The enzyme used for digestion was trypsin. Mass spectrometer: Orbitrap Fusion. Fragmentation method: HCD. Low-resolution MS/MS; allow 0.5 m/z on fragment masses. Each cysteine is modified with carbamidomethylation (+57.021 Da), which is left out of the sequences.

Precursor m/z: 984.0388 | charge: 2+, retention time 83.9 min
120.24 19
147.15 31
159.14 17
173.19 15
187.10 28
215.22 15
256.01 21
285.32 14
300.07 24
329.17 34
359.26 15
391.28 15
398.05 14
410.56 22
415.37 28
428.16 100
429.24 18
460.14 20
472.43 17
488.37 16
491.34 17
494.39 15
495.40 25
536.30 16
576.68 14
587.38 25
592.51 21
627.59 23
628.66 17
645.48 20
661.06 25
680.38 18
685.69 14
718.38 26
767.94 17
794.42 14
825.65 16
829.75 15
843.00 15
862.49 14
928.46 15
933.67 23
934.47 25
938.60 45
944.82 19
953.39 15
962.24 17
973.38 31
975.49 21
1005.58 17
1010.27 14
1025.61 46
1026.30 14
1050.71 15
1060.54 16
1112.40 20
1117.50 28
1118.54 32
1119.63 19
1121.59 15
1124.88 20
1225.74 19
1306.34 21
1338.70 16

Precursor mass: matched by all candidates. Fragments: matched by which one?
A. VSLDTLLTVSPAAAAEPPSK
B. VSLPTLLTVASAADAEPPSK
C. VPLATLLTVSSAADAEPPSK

Answer A: VSLDTLLTVSPAAAAEPPSK. Matched b and y ions by option: 13 for A, 7 for B and 5 for C.

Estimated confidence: confident
Annotated peaks: 428.16 y4 | 1025.61 y11 | 938.60 y10 | 147.15 y1 | 187.10 b2 | 415.37 b4 | 934.47 y19++ | 300.07 b3 | 1124.88 y12 | 1225.74 y13 | 429.24 y4 iso1 | 159.14 a2 | 488.37 a5 | 825.65 b8-H2O or y17-H2O++ | 1338.70 y14